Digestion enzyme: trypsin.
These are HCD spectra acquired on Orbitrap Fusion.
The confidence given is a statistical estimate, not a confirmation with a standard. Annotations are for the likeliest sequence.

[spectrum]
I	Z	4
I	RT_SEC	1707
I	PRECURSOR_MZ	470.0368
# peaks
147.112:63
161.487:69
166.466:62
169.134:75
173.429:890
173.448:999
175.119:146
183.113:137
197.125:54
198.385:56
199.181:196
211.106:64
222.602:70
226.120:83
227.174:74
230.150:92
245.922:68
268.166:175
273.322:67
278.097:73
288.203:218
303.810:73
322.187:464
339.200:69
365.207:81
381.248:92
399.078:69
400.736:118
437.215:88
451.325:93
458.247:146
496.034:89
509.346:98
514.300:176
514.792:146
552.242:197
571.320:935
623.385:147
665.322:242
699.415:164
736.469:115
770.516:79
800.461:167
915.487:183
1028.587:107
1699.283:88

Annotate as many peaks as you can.
| m/z | ion |
|---|---|
| 571.320 | y5+ |
| 288.203 | y2+ |
| 915.487 | y8+ |
| 514.300 | y4+ |
| 268.166 | b5-NH3++ |
| 800.461 | y7+ |
| 699.415 | y6+ |
| 623.385 | b6+ |
| 514.792 | y9++ |
| 458.247 | y8++ |
| 175.119 | y1+ |
| 400.736 | y7++ |
| 736.469 | b7+ |
| 1028.587 | y9+ |
| 381.248 | internal PVAI |
| 339.200 | b3-NH3+ |
| 211.106 | b2-NH3+ |

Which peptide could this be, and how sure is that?
LNKPVAILLDTKGPEIR
Est. probability: 99%

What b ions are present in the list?
b6 and b7.

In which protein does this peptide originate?
Pyruvate kinase (pyk, Q180P2), residues 61 to 77.

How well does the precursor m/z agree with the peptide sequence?
We calculate m/z 470.0359, so the error is +1.9 ppm.

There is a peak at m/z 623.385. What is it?
m/z 623.385 is assigned as b6+, that is, the first 6 residues (LNKPVA), charge 1+.